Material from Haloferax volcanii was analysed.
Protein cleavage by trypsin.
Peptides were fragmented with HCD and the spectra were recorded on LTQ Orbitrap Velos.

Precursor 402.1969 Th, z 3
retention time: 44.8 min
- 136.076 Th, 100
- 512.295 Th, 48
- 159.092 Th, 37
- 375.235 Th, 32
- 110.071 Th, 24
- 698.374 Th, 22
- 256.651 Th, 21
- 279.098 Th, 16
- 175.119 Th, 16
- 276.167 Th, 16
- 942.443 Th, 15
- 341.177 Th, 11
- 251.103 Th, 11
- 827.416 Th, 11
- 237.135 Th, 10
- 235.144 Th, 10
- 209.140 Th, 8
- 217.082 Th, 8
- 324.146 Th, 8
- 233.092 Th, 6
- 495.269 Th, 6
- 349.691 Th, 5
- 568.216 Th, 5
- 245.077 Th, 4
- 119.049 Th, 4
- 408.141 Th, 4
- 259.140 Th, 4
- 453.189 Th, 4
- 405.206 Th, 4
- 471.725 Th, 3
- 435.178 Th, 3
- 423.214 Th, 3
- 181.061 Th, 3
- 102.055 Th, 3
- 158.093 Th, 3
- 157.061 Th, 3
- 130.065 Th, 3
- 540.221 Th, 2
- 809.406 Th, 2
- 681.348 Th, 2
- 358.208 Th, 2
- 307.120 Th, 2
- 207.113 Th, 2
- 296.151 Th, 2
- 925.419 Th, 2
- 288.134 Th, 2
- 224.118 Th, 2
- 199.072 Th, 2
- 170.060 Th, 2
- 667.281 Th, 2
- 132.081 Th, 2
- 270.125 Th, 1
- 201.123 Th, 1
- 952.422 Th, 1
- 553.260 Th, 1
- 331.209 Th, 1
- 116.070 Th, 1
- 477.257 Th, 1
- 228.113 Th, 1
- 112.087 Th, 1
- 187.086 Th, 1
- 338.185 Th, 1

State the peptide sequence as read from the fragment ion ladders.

In neutral form, the 3+ precursor at m/z 402.1969 has a mass of 1203.569 Da.

Reading the y ions from the C-terminus, with water plus a proton (19.018) as the start:
y1 175.119: +156.101 = R
y2 276.167: +101.048 = T
y3 375.235: +99.068 = V
y4 512.295: +137.060 = H
y5 698.374: +186.079 = W
y6 827.416: +129.042 = E
y7 942.443: +115.027 = D
Mass difference, last y ion to MH+: 262.13 = a mass that would fit V + Y

Sequence with mass gaps: [262.13 Da]DEWHVTR.

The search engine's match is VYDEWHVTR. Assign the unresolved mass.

Gap 262.13 -> VY (262.132)
Calculated mass 1203.567 Da; observed 1203.569 Da.

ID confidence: 99%
What each peak is: 102.055 -> E immonium, 110.071 -> H immonium, 112.087 -> R-NH3 immonium, 136.076 -> Y immonium, 158.093 -> y1-NH3, 159.092 -> W immonium, 175.119 -> y1, 201.123 -> internal-VT, 209.140 -> internal-HV-CO, 217.082 -> internal-DE-CO, 235.144 -> a2, 237.135 -> internal-HV, 245.077 -> internal-DE, 251.103 -> internal-YD-CO, 256.651 -> y4++, 259.140 -> y2-NH3, 276.167 -> y2, 279.098 -> internal-YD, 296.151 -> internal-WH-CO, 324.146 -> internal-WH, 338.185 -> internal-HVT, 341.177 -> y5-NH3++, 349.691 -> y5++, 358.208 -> y3-NH3, 375.235 -> y3, 405.206 -> y6-H2O++, 408.141 -> internal-YDE, 423.214 -> internal-WHV, 435.178 -> internal-EWH-H2O, 453.189 -> internal-EWH, 471.725 -> y7++, 495.269 -> y4-NH3, 512.295 -> y4, 553.260 -> y8++, 568.216 -> internal-DEWH, 681.348 -> y5-NH3, 698.374 -> y5, 809.406 -> y6-H2O, 827.416 -> y6, 925.419 -> y7-NH3, 942.443 -> y7